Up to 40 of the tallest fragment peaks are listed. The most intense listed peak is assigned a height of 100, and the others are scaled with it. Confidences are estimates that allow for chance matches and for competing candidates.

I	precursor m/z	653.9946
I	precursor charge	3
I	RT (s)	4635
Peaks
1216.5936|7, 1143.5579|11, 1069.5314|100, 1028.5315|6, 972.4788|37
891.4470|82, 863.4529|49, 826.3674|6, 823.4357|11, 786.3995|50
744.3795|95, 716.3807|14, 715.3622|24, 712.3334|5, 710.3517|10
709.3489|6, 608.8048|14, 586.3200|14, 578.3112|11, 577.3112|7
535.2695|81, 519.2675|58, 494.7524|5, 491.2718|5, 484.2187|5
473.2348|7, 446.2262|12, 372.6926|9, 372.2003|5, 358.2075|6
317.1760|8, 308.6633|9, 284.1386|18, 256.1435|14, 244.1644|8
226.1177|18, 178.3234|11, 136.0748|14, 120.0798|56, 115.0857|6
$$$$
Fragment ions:
120.0798 imm(F)
226.1177 internal PQ
244.1644 y2
256.1435 internal PW-CO
284.1386 internal PW
308.6633 b5++
358.2075 y3
372.2003 b3
372.6926 b6++
446.2262 b7++
473.2348 y4
484.2187 internal PWAE
491.2718 a4
494.7524 b8++
519.2675 b4
535.2695 y9++
586.3200 y5
608.8048 y10++
712.3334 internal PWAELD
715.3622 y6
716.3807 a6
744.3795 b6
786.3995 y7
863.4529 a7
891.4470 b7
972.4788 y8
1069.5314 y9
1216.5936 y10
Peptide: RNTFPQFPWAELDNPK
ID confidence: 0.99
Not ruled out: none
Modified residues: none; Calculated monoisotopic mass: 1958.9639 Da; Intensity explained: 88%; Backbone bonds with an ion: 12 of 15; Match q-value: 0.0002

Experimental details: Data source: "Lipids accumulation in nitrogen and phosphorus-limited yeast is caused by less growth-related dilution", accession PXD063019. Organisms in this study: Yarrowia lipolytica and Rhodotorula toruloides. Digestion: trypsin. The spectra were recorded with HCD fragmentation.